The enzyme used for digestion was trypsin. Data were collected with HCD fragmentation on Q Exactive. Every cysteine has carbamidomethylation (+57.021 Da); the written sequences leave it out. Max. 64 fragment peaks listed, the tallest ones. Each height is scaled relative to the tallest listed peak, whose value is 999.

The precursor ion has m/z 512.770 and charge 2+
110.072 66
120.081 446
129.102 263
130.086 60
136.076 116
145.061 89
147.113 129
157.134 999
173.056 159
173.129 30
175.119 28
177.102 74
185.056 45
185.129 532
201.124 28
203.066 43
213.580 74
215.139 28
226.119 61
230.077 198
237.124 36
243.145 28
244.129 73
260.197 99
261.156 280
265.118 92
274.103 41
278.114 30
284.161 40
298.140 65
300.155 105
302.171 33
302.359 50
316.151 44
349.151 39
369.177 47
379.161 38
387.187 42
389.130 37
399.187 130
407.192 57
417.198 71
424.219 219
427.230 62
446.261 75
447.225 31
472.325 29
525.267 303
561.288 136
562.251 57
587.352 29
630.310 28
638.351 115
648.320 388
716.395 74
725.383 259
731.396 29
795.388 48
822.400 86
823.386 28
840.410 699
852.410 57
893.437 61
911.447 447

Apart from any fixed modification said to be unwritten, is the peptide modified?
None to report.

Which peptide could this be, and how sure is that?
1. LADSLTYNK	0.99

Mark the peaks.
129.10,y1-18
130.09,y1-17
136.08,immonium Y
147.11,y1
157.13,a2
173.13,int(SL-28)
185.06,int(DS-18)
185.13,b2
201.12,int(SL)
203.07,int(DS)
215.14,int(LT)
237.12,int(TY-28)
243.15,y2-18
244.13,y2-17
261.16,y2
265.12,int(TY)
274.10,int(ADS)
278.11,int(YN)
284.16,int(SLT-18)
298.14,int(DSL-18)
300.16,b3
302.17,int(SLT)
316.15,int(DSL)
369.18,b4-18
379.16,int(TYN)
387.19,b4
407.19,y3-17
417.20,int(DSLT)
424.22,y3
447.23,y8-18^2+
525.27,y4
638.35,y5
725.38,y6
822.40,y7-18
823.39,y7-17
840.41,y7
893.44,y8-18
911.45,y8

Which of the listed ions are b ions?
b2, b3 and b4.

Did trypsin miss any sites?
None.

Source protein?
Transporter (JBJ86_07890, A0A128XDU8), residues 228 to 236 (not unique: other genes encoding it, 5).